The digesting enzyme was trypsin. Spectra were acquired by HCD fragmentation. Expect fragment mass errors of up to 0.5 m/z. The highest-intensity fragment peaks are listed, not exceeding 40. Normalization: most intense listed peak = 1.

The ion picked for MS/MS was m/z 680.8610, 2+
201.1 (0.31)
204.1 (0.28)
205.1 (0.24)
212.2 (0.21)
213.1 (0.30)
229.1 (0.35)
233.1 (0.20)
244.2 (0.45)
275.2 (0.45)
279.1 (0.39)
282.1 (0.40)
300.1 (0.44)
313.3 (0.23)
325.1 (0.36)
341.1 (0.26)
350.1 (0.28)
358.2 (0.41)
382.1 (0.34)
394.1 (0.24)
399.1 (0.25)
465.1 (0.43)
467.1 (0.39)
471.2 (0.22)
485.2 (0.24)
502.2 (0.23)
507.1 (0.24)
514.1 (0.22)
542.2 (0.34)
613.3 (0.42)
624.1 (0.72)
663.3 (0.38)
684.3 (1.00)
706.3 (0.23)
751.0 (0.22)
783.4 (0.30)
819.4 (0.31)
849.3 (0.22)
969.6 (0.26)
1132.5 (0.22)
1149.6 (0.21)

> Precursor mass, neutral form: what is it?
With 1.00728 as the proton mass, (m/z − 1.00728) × 2 = 1359.707 Da.

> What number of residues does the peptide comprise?
13 residues.

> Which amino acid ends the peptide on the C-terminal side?
Lysine (K)

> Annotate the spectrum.
244.2 y2 +PK, 358.2 y3 +N, 471.2 y4 +I, 542.2 y5 +A, 613.3 y6 +A, 684.3 y7 +A, 783.4 y8 +V, 969.6 y10 +DA, 485.2 y10^2, 1132.5 y11 +Y, 624.1 y12^2 +D, 229.1 b2 +ID, 507.1 b4 +YD, 819.4 b8, 341.1 y3-17, 201.1 a2

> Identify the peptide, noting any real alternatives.
IDYDAVAAAINPK
How sure: 99%

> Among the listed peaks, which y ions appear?
y2, y3, y4, y5, y6, y7, y8, y10, y11 and y12.

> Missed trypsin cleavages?
None were missed.

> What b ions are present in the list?
b2, b4 and b8.

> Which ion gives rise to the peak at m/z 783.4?
You are looking at y8 at m/z 783.4, which corresponds to the last 8 residues (VAAAINPK), charge 1+.